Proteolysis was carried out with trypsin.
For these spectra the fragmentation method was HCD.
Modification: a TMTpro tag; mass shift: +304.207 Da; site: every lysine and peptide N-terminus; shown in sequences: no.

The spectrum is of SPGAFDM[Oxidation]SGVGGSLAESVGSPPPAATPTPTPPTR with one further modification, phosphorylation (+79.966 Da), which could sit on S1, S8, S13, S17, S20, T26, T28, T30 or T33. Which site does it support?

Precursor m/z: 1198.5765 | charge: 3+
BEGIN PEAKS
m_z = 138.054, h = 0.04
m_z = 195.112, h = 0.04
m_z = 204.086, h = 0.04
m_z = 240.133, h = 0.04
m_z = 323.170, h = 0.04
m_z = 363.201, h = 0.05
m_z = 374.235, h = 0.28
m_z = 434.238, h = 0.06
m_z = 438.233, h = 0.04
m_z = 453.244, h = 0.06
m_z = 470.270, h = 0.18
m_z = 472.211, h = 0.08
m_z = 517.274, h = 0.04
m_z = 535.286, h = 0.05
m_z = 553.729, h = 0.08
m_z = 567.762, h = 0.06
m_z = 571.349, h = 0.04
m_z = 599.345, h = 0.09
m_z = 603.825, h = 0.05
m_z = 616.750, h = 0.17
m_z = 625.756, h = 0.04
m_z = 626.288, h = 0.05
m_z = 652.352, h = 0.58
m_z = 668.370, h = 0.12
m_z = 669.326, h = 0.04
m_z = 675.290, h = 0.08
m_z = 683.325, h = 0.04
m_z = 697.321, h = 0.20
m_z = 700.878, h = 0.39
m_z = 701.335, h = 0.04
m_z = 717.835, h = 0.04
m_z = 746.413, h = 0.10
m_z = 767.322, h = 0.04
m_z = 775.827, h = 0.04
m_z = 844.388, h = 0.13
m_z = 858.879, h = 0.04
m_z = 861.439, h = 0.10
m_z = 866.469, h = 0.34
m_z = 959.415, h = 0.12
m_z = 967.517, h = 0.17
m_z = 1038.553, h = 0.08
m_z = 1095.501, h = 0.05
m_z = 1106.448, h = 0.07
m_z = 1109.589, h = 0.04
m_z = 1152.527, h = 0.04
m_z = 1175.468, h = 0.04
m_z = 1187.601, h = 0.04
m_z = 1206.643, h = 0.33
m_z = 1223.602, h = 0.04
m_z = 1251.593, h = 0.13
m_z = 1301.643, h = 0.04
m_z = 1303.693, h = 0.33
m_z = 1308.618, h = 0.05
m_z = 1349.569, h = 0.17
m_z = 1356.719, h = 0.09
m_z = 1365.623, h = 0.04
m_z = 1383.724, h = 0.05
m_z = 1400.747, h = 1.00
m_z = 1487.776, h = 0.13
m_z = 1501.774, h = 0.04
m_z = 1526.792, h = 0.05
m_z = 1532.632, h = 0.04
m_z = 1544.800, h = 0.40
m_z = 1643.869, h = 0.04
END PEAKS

The peptide is S[Phospho]PGAFDM[Oxidation]SGVGGSLAESVGSPPPAATPTPTPPTR; the site is S1. On the basis of b4 at 697.321, b5 at 844.388 and b6 at 959.415, the site that fits is S1, not S8. The site that agrees with b4 at 697.321, b5 at 844.388 and b10 at 1349.569 is S1 and not S13. The fragment evidence, b4 at 697.321, b5 at 844.388 and b10 at 1349.569, agrees with S1 but not with S17.

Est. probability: 99%
Peak identities:
195.112 internal PP
240.133 internal PAA
363.201 internal PPPA
434.238 internal PPPAA
438.233 internal PPAAT
453.244 y4-NH3
470.270 y4
472.211 b1
535.286 internal PPPAAT
599.345 b4-H3PO4
603.825 y12 2+
626.288 b3
652.352 y13 2+
668.370 y6
669.326 a4
697.321 b4
700.878 y14 2+
746.413 b5-H3PO4
844.388 b5
861.439 b6-H3PO4
866.469 y8
959.415 b6
967.517 y9
1038.553 y10
1095.501 b8-H3PO4
1106.448 b7
1109.589 y11
1152.527 b9-H3PO4
1175.468 b8-H2O
1206.643 y12
1251.593 b10-H3PO4
1303.693 y13
1308.618 b11-H3PO4
1349.569 b10
1383.724 y14-NH3
1400.747 y14
1487.776 y15
1526.792 y16-H2O
1532.632 b13-H2O
1544.800 y16
1643.869 y17